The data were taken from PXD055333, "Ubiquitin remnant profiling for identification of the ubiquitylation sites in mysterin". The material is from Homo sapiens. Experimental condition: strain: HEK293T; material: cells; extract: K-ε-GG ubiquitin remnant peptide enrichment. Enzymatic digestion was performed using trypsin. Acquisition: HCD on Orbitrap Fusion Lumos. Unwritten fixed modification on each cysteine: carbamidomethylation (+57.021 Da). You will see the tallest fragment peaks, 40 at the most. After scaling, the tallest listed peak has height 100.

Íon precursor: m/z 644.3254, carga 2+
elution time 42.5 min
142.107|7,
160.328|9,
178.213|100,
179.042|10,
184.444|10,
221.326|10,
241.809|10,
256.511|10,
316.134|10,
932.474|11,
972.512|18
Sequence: WEQELNAK(+114.04)R 0.60
Measured neutral mass: 1286.636 Da
Peak labels:
* 316.134 = b2
* 972.512 = y7